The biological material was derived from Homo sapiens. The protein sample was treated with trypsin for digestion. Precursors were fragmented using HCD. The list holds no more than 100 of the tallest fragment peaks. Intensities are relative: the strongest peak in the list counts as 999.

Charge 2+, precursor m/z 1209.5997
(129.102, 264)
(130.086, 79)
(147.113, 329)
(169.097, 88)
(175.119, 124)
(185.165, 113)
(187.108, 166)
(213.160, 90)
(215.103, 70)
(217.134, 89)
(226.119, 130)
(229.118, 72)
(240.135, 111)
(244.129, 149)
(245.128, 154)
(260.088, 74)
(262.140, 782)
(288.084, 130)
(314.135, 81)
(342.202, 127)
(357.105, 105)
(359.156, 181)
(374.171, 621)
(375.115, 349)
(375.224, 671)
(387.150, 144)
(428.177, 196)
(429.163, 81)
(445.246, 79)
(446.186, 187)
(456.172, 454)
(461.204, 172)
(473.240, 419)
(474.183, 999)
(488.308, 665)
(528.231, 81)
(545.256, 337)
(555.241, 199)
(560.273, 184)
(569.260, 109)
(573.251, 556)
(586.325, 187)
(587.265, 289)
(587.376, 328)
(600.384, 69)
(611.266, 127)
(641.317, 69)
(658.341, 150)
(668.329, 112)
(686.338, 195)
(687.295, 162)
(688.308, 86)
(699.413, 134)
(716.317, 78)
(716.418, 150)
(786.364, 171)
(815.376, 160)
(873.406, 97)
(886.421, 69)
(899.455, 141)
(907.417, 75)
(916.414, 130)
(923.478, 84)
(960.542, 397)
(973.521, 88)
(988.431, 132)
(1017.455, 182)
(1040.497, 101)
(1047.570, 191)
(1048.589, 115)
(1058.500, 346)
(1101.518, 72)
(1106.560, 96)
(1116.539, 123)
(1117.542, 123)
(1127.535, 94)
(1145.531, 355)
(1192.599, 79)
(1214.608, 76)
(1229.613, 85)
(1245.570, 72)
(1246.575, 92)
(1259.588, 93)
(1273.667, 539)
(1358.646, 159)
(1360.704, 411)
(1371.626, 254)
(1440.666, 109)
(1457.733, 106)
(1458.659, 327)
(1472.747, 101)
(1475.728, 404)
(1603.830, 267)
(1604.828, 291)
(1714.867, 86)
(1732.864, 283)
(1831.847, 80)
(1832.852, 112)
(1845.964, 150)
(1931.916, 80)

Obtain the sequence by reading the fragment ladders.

The uncharged mass of the precursor at m/z 1209.5997 (2+) is 2417.185 Da.

Series: y; read from: C-terminus; start: water plus a proton (19.018):
y1 147.113: +128.095 = K
y2 262.140: +115.027 = D
y3 375.224: +113.084 = L/I
y4 488.308: +113.084 = L/I
y5 587.376: +99.068 = V
y6 716.418: +129.042 = E
y8 960.542: +244.124 = a gap that may be F + P, or L/I + M (this step gives no order)
y9 1047.570: +87.028 = S
y11 1273.667: +226.097 = a gap that may be E + P (this step gives no order)
y12 1360.704: +87.037 = S
y13 1475.728: +115.024 = D
y14 1603.830: +128.102 = K
y15 1732.864: +129.034 = E
Gap from the last y ion to MH+: 685.33 = a gap that this step does not resolve

Series: b; read from: N-terminus; start: a proton (1.007):
b2 187.108: +186.101 = a gap that may be S + V (this step gives no order)
b3 244.129: +57.021 = G
b4 359.156: +115.027 = D
b5 474.183: +115.027 = D
b6 573.251: +99.068 = V
b7 686.338: +113.087 = L/I
b8 815.376: +129.038 = E
b10 1058.500: +243.124 = a gap that may be D + K, or R + S (this step gives no order)
b11 1145.531: +87.031 = S
b13 1371.626: +226.095 = a gap that may be E + P (this step gives no order)
b14 1458.659: +87.033 = S

These singly charged ions give only part of the sequence: [186.101 Da]GDDVLEKDS[226.095 Da]S[244.124 Da]EVLLDK. L stands for leucine or isoleucine, which have the same mass.

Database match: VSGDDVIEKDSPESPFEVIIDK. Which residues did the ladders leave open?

VS weighs 186.100, for the gap of 186.101.
PE weighs 226.095, for the gap of 226.095.
PF weighs 244.121, for the gap of 244.124.
Its calculated mass is 2417.185 Da, and the precursor gives 2417.185.

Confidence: 0.99
Ions assigned:
- 129.102: y(1)-H2O
- 130.086: y(1)-NH3
- 147.113: y(1)
- 169.097: b(2)-H2O
- 185.165: int(VI-CO)
- 187.108: b(2)
- 213.160: int(VI)
- 215.103: int(DV)
- 217.134: int(PF-CO)
- 226.119: b(3)-H2O
- 229.118: int(EV)
- 244.129: b(3)
- 245.128: int(PF)
- 260.088: int(SGD)
- 262.140: y(2)
- 288.084: int(GDD)
- 314.135: int(SPE)
- 342.202: int(VIE)
- 359.156: b(4)
- 374.171: int(PFE)
- 375.115: int(SGDD)
- 375.224: y(3)
- 387.150: int(GDDV)
- 429.163: int(DSPE)
- 446.186: a(5)
- 456.172: b(5)-H2O
- 461.204: int(ESPF)
- 473.240: int(PFEV)
- 474.183: b(5)
- 488.308: y(4)
- 545.256: a(6)
- 555.241: b(6)-H2O
- 573.251: b(6)
- 586.325: int(PFEVI)
- 587.376: y(5)
- 658.341: a(7)
- 668.329: b(7)-H2O
- 686.338: b(7)
- 687.295: int(PESPFE)
- 699.413: int(PFEVII)
- 716.418: y(6)
- 815.376: b(8)
- 907.417: b(17)-H2O++
- 916.414: b(17)++
- 923.478: y(16)++
- 960.542: y(8)
- 1040.497: b(10)-H2O
- 1047.570: y(9)
- 1058.500: b(10)
- 1117.542: a(11)
- 1145.531: b(11)
- 1273.667: y(11)
- 1360.704: y(12)
- 1371.626: b(13)
- 1458.659: b(14)
- 1475.728: y(13)
- 1603.830: y(14)
- 1604.828: y(14) iso1
- 1714.867: y(15)-H2O
- 1732.864: y(15)